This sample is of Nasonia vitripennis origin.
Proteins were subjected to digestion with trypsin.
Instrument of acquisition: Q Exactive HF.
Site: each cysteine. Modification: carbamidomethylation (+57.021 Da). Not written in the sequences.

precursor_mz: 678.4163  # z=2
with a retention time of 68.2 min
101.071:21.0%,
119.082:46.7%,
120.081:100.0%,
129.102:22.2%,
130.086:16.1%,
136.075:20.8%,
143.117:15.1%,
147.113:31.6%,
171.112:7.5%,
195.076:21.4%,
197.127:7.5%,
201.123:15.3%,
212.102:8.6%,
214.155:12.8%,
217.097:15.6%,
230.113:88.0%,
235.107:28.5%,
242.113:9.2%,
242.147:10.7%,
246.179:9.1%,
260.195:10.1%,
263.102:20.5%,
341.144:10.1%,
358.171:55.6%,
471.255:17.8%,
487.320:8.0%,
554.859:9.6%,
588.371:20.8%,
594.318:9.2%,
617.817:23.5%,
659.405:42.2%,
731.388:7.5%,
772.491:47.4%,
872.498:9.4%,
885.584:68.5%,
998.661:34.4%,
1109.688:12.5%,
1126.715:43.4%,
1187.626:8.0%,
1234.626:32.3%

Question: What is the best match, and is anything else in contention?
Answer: TQQILLATQLVK - 99%

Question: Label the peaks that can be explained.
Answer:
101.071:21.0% [Imm-Q],
119.082:46.7% [?],
120.081:100.0% [?],
129.102:22.2% [y1-18],
130.086:16.1% [y1-17],
136.075:20.8% [?],
143.117:15.1% [?],
147.113:31.6% [y1],
171.112:7.5% [?],
195.076:21.4% [?],
197.127:7.5% [?],
201.123:15.3% [?],
212.102:8.6% [b2-18],
214.155:12.8% [internal QI-28],
217.097:15.6% [?],
230.113:88.0% [b2],
235.107:28.5% [?],
242.113:9.2% [?],
242.147:10.7% [internal QI],
246.179:9.1% [y2],
260.195:10.1% [?],
263.102:20.5% [?],
341.144:10.1% [b3-17],
358.171:55.6% [b3],
471.255:17.8% [b4],
487.320:8.0% [y4],
554.859:9.6% [y10-18^2],
588.371:20.8% [y5],
594.318:9.2% [?],
617.817:23.5% [?],
659.405:42.2% [y6],
731.388:7.5% [?],
772.491:47.4% [y7],
872.498:9.4% [?],
885.584:68.5% [?],
998.661:34.4% [y9],
1109.688:12.5% [y10-17],
1126.715:43.4% [y10],
1187.626:8.0% [?],
1234.626:32.3% [?]